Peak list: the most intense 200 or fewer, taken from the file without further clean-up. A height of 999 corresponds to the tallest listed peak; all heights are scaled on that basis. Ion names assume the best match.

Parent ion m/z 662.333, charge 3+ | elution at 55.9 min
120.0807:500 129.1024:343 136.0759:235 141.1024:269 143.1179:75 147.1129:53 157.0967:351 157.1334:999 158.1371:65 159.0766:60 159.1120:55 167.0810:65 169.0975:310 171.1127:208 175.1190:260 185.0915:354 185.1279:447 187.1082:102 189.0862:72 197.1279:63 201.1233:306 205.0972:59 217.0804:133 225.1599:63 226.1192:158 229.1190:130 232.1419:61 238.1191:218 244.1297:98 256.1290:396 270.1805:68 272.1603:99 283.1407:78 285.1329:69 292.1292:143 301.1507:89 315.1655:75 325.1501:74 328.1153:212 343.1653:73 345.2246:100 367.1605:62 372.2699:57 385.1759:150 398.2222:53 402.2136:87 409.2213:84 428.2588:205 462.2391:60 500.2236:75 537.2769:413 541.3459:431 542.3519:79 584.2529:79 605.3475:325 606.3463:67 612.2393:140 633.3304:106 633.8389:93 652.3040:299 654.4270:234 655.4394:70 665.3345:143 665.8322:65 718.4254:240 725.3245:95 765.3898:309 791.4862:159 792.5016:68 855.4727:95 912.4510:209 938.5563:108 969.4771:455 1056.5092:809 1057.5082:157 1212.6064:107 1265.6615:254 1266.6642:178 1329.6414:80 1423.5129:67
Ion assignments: y1 (175.12), y2 (232.14), y3 (345.22), y5 (605.35), y6 (718.43), y7 (855.47), y11 (1329.64), y11²⁺ (665.33), b2 (185.13), b3 (272.16), y4-CH4SO (428.26), y4-NH3²⁺ (238.12), y5-CH4SO (541.35), y6-CH4SO (654.43), y7-CH4SO (791.49), y8-CH4SO (938.56), y11-CH4SO (1265.66), a2 (157.13), int SPA (256.13), int PDD (328.12), int PDDFH (612.24), int PDDFHI (725.32), Imm-F (120.08), a2+i (158.14), y5-CH4SO+i (542.35), y5+i (606.35), y11²⁺+i (665.83), y11-CH4SO+i (1266.66)
Best match: AISPASEPDDFHILM[+15.9949]LGR [almost certain, 99%]
Calculated monoisotopic mass: 1983.9724 Da
Matched intensity: 44%
Bond coverage: 9 of 17
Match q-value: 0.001
Measured neutral mass: 1983.977 Da
Residues whose order the peaks leave open: A1-I2, P4-E7, P8-F11, L14-M15

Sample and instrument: Conditions of this sample: material: conidial surface peptides (trypsin shaving); medium: potato dextrose agar. Cleaved with trypsin. The instrument was Q Exactive HF.